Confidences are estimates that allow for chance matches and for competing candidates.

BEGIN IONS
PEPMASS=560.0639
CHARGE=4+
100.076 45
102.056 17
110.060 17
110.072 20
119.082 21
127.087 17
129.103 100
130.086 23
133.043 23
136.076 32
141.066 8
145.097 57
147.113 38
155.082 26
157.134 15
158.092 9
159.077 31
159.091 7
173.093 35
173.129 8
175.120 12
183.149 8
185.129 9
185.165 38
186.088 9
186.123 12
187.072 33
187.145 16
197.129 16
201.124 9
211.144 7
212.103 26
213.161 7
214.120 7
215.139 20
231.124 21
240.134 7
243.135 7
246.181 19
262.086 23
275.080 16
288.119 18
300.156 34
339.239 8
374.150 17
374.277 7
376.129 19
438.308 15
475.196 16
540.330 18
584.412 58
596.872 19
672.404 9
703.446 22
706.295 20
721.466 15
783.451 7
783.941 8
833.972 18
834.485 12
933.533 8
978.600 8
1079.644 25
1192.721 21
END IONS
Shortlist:
1. ATGEIVTC(+57.02)NVITEKHPLKVK (99%)
Calculated mass: 2236.2249 Da; Mass error: +0.7 ppm; Matched intensity: 56%; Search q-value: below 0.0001; Protein match: 60S ribosomal protein L20 (NCU08389, V5IQT8); Order not fixed by the main ion series: A1-T2, G3-V6, C8-V10, E13-K14, P16-L17
Annotation: y1-H2O 129.103, y5 584.412, a2 145.097, y1 147.113, b2 173.093, GEI internal 300.156, b3-H2O 212.103, b2-H2O 155.082, y9 1079.644, y1-NH3 130.086, imm C(cam) 133.043, y10 1192.721, imm H 110.072, y10 2+ 596.872, y2 246.181, TC(+57.02)N internal 376.129, TGE internal 288.119, y14 2+ 833.972, y9 2+ 540.330, C(+57.02)NV internal 374.150, imm E 102.056, VTC(+57.02)N internal 475.196, PLKV internal 438.308, y6 721.466, PLK internal 339.239, y8 978.600, y3 374.277, y13 2+ 783.451

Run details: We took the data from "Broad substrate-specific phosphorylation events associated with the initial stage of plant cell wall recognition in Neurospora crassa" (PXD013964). The biological material was derived from Neurospora crassa. Experimental condition: strain: FGSC 2489; genotype: wild type; medium: Vogel's salts, pre-grown on 2% sucrose; treatment: D-galacturonic acid + L-rhamnose; dose: 1 mM each; time: 2 minute. The proteins underwent trypsin digestion. Tandem mass spectra were obtained on Q Exactive.